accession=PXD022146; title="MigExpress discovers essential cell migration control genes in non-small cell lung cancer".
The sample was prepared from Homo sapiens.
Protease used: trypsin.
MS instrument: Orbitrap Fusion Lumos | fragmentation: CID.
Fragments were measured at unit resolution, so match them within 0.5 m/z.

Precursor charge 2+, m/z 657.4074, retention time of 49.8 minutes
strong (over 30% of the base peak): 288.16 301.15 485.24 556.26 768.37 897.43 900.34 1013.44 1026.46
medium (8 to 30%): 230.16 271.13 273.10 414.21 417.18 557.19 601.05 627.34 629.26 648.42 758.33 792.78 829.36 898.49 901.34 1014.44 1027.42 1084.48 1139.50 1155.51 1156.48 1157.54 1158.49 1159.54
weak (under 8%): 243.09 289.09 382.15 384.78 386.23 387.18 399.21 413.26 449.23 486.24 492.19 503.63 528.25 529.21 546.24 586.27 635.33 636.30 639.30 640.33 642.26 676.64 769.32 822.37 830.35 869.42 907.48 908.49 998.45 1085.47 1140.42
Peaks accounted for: y2-NH3 at 271.13, a1 at 273.10, y2 at 288.16, b1 at 301.15, a2 at 386.23, y3-H2O at 399.21, b2 at 414.21, y3 at 417.18, b3 at 485.24, b3 isotope at 486.24, y4 at 546.24, b4 at 556.26, b4 isotope at 557.19, a5 at 627.34, y5-NH3 at 642.26, parent-H2O++ at 648.42, y6 at 758.33, b6 at 768.37, b6 isotope at 769.32, y7 at 829.36, y7 isotope at 830.35, a7 at 869.42, b7 at 897.43, b7 isotope at 898.49, y8 at 900.34, y8 isotope at 901.34, y9 at 1013.44, y9 isotope at 1014.44, b8 at 1026.46, b8 isotope at 1027.42, b9 at 1139.50, b9 isotope at 1140.42
Assignment: (+229.16)-ALAAVLEELR 0.99
PTMs: a TMT 6/10/11-plex tag on the N-terminus
Molecular formula: C56[13C]4H105N14[15N]O17
Precursor mass error: +6.5 ppm
Explained intensity: 72%
Bond coverage: 8 of 9
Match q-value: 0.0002
Protein: Pentraxin-related protein PTX3 (PTX3, P26022)
Organism: Homo sapiens
Neutral mass: 1312.800 Da
Stretches of unproven order: V5-L6